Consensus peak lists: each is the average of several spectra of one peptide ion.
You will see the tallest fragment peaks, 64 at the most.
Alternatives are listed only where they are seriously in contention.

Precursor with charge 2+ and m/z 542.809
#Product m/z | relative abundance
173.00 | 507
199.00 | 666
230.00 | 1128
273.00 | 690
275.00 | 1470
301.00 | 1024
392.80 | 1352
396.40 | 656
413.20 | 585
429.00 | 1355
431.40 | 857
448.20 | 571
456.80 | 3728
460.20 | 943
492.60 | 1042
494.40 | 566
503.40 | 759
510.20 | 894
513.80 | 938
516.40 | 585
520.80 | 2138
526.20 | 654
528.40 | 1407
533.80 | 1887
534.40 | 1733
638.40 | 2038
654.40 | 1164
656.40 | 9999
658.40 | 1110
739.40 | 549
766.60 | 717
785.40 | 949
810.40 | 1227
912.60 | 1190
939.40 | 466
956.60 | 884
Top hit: TAGAKPQGVGAK (99%)
Modified residues: none
Fragment assignments:
275.00  y3
431.40  y5
656.40  y7
392.80  y8^2+
912.60  y10
456.80  y10^2+
492.60  y11^2+
173.00  b2
230.00  b3
301.00  b4
526.20  b6
654.40  b7
810.40  b9
413.20  y5-18
273.00  a4
533.80  precursor-18^2+

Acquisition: Source species: Danio rerio. Frag. method: CID. MS2 resolution: low (0.5 m/z tolerance).